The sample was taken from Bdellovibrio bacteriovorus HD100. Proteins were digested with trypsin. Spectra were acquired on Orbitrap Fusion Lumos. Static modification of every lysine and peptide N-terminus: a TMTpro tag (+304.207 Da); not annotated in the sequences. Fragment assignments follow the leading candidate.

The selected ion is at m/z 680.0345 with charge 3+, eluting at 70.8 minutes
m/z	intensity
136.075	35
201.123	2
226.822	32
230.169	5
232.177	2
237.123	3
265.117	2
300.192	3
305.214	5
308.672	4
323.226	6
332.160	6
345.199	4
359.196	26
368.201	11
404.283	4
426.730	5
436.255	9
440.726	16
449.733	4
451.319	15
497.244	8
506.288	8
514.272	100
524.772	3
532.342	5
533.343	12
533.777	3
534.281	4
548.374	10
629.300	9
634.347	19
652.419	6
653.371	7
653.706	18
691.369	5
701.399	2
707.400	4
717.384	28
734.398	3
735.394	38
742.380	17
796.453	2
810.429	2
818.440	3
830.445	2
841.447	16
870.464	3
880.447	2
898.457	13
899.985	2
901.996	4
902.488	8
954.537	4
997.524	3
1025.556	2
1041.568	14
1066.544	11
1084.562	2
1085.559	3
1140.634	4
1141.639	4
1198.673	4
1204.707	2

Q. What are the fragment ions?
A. y4+ 514.27, y5+ 629.30, y6+ 742.38, y7+ 841.45, y8+ 954.54, y9+ 1041.57, y10+ 1140.63, y14++ 810.43, b3+ 506.29, b4+ 634.35, b5+ 735.39, b6+ 898.46, b7+ 997.52, b8+ 1084.56, y4-NH3+ 497.24, b5-H2O+ 717.38, b6-H2O+ 880.45, b8-H2O+ 1066.54, a5+ 707.40, a6+ 870.46, internal-SL 201.12, internal-TY-CO 237.12, internal-TY 265.12, internal-VSL 300.19, imm(Y) 136.08, cleaved tag 305.21, b8+ iso1 1085.56, y10+ iso1 1141.64

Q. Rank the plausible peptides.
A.
#1 GGSQTYVSLVIDPQNR (confidence 99%)